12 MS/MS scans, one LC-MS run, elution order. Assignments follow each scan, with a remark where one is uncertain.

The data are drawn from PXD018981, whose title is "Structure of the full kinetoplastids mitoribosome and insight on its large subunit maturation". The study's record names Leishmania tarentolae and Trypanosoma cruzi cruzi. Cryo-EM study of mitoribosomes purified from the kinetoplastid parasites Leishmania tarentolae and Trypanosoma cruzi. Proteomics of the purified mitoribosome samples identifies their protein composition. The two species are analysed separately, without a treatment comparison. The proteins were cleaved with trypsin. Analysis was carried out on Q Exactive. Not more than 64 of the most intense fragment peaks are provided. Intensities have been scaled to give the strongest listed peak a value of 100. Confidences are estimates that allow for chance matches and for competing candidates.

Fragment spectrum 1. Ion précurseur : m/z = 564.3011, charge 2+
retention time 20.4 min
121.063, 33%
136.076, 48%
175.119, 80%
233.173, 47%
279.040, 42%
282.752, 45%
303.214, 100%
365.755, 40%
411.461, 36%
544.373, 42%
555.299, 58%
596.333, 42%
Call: QPAYIHDKR
Assignment confidence: strong
Close rivals: none found
Formula: C50H78N16O14; Order not shown by the fragments: Q1-I5, H6-D7
Matched peaks: 175.119: y(1), 303.214: y(2), 555.299: y(4), 136.076: Imm-Y

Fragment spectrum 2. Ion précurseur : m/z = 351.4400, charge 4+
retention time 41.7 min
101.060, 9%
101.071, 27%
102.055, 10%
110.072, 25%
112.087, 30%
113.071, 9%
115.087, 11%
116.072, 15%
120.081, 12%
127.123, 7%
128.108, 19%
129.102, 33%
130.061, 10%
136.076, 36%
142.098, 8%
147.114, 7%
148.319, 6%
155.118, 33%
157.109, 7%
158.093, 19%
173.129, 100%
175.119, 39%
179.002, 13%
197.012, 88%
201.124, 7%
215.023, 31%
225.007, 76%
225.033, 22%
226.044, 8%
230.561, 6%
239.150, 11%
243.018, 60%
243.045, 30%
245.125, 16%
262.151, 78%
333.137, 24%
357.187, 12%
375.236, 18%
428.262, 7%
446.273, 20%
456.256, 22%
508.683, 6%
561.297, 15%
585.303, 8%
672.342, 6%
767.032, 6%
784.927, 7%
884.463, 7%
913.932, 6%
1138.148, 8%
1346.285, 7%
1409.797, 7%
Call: TVRAEERDALSR
Assignment confidence: very strong
Close rivals: none found
Formula: C56H99N21O21; Order not shown by the fragments: T1-V2, R3-A4, E5-R7
Matched peaks: 175.119: y(1), 262.151: y(2), 375.236: y(3), 446.273: y(4), 561.297: y(5), 201.124: b(2), 428.262: b(4), 157.109: y(1)-H2O, 158.093: y(1)-NH3, 245.125: y(2)-NH3, 173.129: a(2), 357.187: int RAE, 456.256: int VRAE, 102.055: Imm-E, 112.087: Imm-R-NH3

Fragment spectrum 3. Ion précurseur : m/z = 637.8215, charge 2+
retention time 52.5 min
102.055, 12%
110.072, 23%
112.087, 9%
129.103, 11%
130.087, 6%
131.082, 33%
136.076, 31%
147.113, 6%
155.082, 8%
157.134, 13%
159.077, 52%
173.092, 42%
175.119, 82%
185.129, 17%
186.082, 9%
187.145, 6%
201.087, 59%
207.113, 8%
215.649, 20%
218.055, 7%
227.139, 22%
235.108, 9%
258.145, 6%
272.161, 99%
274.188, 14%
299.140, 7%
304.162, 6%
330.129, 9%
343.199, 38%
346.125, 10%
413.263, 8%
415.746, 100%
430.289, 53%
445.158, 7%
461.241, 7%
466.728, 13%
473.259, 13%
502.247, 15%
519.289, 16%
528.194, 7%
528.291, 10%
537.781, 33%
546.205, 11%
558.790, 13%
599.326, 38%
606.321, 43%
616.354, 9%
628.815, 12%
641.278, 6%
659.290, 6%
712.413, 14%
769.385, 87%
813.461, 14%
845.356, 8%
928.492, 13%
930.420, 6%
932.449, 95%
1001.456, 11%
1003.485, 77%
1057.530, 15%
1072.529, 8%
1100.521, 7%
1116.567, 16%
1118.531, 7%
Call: AEEDTIADRVR
Assignment confidence: very strong
Close rivals: none found
Formula: C51H87N17O21; Order not shown by the fragments: A1-E2, A7-D8
Matched peaks: 175.119: y(1), 274.188: y(2), 430.289: y(3), 616.354: y(5), 415.746: y(7)^2+, 473.259: y(8)^2+, 537.781: y(9)^2+, 201.087: b(2), 330.129: b(3), 445.158: b(4), 546.205: b(5), 659.290: b(6), 845.356: b(8), 1001.456: b(9), 1100.521: b(10), 413.263: y(3)-NH3, 528.291: y(4)-NH3, 599.326: y(5)-NH3, 712.413: y(6)-NH3, 813.461: y(7)-NH3, 928.492: y(8)-NH3, 1057.530: y(9)-NH3, 528.194: b(5)-H2O, 641.278: b(6)-H2O, 173.092: a(2), 1072.529: a(10), 628.815: prec-H2O^2+, 157.134: int IA-CO, 185.129: int IA, 346.125: int EDT, 102.055: Imm-E, 112.087: Imm-R-NH3
Further peaks fit a co-eluting peptide: SALAYYSSKER (2+), giving 159.077: b(2), 272.161: b(3), 304.162: y(2), 343.199: b(4), 519.289: y(4), 606.321: y(5), 769.385: y(6), 932.449: y(7), 1003.485: y(8), 1116.567: y(9)

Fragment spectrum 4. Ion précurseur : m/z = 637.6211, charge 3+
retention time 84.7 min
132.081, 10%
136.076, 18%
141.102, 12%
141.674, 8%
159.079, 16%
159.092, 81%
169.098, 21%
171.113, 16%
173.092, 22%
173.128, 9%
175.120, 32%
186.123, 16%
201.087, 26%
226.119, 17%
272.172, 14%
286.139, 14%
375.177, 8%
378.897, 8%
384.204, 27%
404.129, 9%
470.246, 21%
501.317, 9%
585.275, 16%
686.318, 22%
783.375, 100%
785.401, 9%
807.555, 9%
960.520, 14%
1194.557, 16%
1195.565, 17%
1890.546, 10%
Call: EALGDC(cam)APAGWPTDSAHR
Assignment confidence: strong
Close rivals: none found
Formula: C80H119N25O28S; Order not shown by the fragments: E1-A2, L3-A7, P8-W11, S15-H17
Matched peaks: 175.120: y(1), 470.246: y(4), 585.275: y(5), 686.318: y(6), 783.375: y(7), 1194.557: y(11), 201.087: b(2), 173.092: a(2), 141.102: int AP-CO, 169.098: int AP, 171.113: int LG, 226.119: int PAG, 286.139: int LGD, 159.092: Imm-W, 1195.565: y(11) iso1

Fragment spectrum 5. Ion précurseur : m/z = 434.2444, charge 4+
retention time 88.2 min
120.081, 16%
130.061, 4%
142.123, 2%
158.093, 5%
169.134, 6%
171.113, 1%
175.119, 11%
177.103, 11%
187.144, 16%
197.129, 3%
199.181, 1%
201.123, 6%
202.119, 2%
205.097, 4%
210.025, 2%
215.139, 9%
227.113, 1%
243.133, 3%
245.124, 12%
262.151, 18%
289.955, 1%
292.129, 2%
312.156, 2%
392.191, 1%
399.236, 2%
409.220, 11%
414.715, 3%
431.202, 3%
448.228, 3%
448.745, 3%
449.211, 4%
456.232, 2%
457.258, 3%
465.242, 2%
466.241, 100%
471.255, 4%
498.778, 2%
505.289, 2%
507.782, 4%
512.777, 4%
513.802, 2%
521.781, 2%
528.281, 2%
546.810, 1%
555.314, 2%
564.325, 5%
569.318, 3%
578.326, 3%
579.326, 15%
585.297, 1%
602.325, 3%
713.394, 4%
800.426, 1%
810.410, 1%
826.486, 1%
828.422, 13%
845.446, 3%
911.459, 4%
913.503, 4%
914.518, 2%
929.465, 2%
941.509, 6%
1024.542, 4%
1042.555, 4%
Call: IEREGKDITLIGFSR
Assignment confidence: very strong
Close rivals: none found
Formula: C76H128N22O24; Order not shown by the fragments: I1-E2
Matched peaks: 175.119: y(1), 262.151: y(2), 409.220: y(3), 466.241: y(4), 579.326: y(5), 243.133: b(2), 399.236: b(3), 528.281: b(4), 585.297: b(5), 713.394: b(6), 828.422: b(7), 414.715: b(7)^2+, 941.509: b(8), 471.255: b(8)^2+, 1042.555: b(9), 521.781: b(9)^2+, 578.326: b(10)^2+, 158.093: y(1)-NH3, 245.124: y(2)-NH3, 392.191: y(3)-NH3, 448.228: y(4)-H2O, 449.211: y(4)-NH3, 810.410: b(7)-H2O, 1024.542: b(9)-H2O, 512.777: b(9)-H2O^2+, 569.318: b(10)-H2O^2+, 215.139: a(2), 800.426: a(7), 171.113: int IG, 177.103: int GF-CO, 205.097: int GF, 292.129: int GFS, 120.081: Imm-F

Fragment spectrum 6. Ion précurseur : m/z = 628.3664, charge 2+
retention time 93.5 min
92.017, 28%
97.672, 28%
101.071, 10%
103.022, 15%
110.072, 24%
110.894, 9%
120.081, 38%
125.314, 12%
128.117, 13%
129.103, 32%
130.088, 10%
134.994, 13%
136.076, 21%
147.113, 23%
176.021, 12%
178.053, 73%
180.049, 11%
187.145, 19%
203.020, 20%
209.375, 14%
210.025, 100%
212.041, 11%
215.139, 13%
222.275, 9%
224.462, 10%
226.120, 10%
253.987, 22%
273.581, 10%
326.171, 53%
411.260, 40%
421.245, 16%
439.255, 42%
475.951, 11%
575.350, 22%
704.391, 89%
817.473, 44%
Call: (pyro)-QLTLIETGKAAK
Assignment confidence: strong
Close rivals: none found
Formula: C56H98N14O18; Order not shown by the fragments: Q1-T3, T7-A11
Matched peaks: 147.113: y(1), 575.350: y(6), 704.391: y(7), 817.473: y(8), 326.171: b(3), 439.255: b(4), 129.103: y(1)-H2O, 130.088: y(1)-NH3, 421.245: b(4)-H2O, 411.260: a(4), 101.071: Imm-Q

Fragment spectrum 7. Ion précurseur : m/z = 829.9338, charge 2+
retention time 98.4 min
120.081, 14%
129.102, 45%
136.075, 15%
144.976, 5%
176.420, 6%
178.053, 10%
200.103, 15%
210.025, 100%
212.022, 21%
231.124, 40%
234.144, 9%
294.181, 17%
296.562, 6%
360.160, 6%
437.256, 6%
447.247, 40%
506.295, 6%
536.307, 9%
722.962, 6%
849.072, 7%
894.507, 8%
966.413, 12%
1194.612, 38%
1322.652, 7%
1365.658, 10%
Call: AQKHPMTTLDELFK
Assignment confidence: strong
Close rivals: none found
Formula: C74H119N19O22S; Order not shown by the fragments: A1-Q2, K3-H4, P5-D10, E11-L12, F13-K14
Matched peaks: 294.181: y(2), 536.307: y(4), 1194.612: y(10), 200.103: b(2), 129.102: y(1)-H2O, 447.247: b(4)-H2O, 120.081: Imm-F

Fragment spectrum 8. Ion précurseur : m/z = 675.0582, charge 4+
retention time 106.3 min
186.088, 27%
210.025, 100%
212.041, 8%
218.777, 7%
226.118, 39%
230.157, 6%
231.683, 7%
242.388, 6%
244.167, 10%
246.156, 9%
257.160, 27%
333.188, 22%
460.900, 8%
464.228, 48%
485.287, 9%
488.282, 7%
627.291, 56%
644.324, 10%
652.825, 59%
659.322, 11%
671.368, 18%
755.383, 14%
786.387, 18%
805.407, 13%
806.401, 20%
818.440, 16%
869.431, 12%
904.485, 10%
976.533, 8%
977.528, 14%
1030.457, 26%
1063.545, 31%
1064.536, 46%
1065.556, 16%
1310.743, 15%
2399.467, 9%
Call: RGTGLWDEDHVNDFDANKYMSAR
Assignment confidence: strong
Close rivals: none found
Formula: C115H169N35O39S; Order not shown by the fragments: R1-L5, E8-D9, H10-A16, A22-R23
Matched peaks: 246.156: y(2), 333.188: y(3), 464.228: y(4), 627.291: y(5), 755.383: y(6), 869.431: y(7), 485.287: b(5), 671.368: b(6), 786.387: b(7), 1030.457: b(9)

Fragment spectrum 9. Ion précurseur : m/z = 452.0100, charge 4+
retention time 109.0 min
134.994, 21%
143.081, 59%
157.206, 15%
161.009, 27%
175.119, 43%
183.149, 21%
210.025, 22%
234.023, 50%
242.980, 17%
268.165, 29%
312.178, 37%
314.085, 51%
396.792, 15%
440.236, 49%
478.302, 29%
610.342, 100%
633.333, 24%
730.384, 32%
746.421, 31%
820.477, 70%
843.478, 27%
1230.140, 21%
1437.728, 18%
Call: AAPPGLLHDLPLGLQHR
Assignment confidence: strong
Close rivals: none found
Formula: C82H133N25O21; Order not shown by the fragments: P3-L10, P11-L12, G13-L14
Matched peaks: 175.119: y(1), 312.178: y(2), 440.236: y(3), 610.342: y(5), 820.477: y(7), 143.081: b(2), 268.165: int PGL, 478.302: int PPGLL, 633.333: int PGLLHD

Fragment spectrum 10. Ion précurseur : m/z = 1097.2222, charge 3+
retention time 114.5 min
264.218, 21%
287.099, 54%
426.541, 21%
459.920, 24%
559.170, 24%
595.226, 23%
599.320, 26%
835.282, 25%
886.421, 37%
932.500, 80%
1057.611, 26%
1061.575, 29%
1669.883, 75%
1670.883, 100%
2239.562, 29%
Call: NGDVGTDKVYVGAMNVPVEFHKPHVAAFYK
Assignment confidence: weak
Close rivals: none found
Matched peaks: 599.320: y(5), 932.500: y(8), 1669.883: y(14), 287.099: b(3), 886.421: b(9), 1670.883: y(14) iso1

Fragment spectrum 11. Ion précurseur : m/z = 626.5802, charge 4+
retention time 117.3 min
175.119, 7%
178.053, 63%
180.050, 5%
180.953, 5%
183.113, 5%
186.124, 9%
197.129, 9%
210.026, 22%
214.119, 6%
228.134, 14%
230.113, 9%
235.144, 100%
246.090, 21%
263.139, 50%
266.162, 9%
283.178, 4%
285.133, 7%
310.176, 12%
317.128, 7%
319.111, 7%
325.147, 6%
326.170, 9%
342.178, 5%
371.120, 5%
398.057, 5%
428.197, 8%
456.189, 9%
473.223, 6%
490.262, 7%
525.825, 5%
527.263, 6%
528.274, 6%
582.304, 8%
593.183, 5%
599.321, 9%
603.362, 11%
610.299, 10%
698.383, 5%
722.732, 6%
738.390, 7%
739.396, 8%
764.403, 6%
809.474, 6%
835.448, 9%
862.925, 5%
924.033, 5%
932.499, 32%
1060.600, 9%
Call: VYVGAMNVPVEFHKPHVAAFYK
Assignment confidence: strong
Close rivals: none found
Formula: C120H175N29O28S; Order not shown by the fragments: V1-Y2, V3-A5, M6-H13, A19-F20, Y21-K22
Matched peaks: 310.176: y(2), 528.274: y(4), 599.321: y(5), 698.383: y(6), 835.448: y(7), 932.499: y(8), 1060.600: y(9), 263.139: b(2), 490.262: b(5), 235.144: a(2), 186.124: int NV-CO, 197.129: int VP, 214.119: int NV, 228.134: int VGA, 246.090: int MN, 266.162: int HK, 285.133: int FH, 317.128: int AMN, 326.170: int PVE, 610.299: int PVEFH, 738.390: int PVEFHK

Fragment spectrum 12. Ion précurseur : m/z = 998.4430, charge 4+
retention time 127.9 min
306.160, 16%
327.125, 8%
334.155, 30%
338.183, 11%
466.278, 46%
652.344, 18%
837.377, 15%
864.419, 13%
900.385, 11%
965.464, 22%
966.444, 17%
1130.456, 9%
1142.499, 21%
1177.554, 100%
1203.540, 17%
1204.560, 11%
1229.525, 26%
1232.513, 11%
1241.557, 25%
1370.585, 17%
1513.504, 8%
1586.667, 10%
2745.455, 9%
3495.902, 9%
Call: FWAPHMEWGVENTPSMEQYQEHVPDTPDADYRK
Assignment confidence: strong
Close rivals: none found
Formula: C178H248N46O56S2; Order not shown by the fragments: F1-W2, A3-G9, N12-T13, P14-V23, P24-D25, P27-D28, A29-D30, Y31-K33
Matched peaks: 466.278: y(3), 652.344: y(5), 864.419: y(7), 965.464: y(8), 1177.554: y(10), 1203.540: y(20)^2+, 334.155: b(2), 1142.499: b(9), 1241.557: b(10), 1370.585: b(11), 306.160: a(2)